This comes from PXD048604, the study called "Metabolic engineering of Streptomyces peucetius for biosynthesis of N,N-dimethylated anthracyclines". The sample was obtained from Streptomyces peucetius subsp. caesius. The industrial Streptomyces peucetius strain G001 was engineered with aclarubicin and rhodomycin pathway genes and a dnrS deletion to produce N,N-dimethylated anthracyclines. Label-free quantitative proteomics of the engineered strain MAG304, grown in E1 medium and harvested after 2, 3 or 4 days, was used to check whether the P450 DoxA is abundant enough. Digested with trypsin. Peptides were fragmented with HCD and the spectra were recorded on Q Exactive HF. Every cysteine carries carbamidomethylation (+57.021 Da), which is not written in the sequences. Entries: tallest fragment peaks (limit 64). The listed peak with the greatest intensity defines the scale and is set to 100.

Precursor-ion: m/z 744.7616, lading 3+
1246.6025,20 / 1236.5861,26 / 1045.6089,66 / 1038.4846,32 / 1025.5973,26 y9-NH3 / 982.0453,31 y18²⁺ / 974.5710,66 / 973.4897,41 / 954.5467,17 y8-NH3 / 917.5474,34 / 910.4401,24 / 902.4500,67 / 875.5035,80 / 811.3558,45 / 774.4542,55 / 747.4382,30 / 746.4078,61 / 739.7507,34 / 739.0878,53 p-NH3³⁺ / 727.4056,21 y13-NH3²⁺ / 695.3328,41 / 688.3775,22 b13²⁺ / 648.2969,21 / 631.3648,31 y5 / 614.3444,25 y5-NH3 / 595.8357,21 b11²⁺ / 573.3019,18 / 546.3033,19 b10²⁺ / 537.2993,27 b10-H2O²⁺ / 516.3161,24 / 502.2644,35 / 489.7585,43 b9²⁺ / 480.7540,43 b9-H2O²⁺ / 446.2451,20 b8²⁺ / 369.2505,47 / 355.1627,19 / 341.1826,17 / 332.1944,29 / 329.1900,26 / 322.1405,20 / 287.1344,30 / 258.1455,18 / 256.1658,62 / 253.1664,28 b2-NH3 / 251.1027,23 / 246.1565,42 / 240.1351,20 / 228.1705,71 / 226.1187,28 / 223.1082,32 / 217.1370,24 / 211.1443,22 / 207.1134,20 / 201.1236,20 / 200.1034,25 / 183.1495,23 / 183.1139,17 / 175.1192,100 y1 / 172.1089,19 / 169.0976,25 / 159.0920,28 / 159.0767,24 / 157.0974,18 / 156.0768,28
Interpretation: LRGAHQVESLVANLISVNRR
Confidence: 0.90
Modified residues: none
Molecular formula: C95H166N34O28
Calculated mass: 2231.2611 Da
Error: +0.8 ppm
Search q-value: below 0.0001
Residues the ladder does not order: L1-R2, G3-E8, A12-N13, S16-R19
Probable co-eluting peptide: GVTGQAVTPFLLER (2+, m/z 744.42): b2 157.0974, b3 258.1455, y6 774.4542, y7 875.5035, y8 974.5710, y9 1045.6089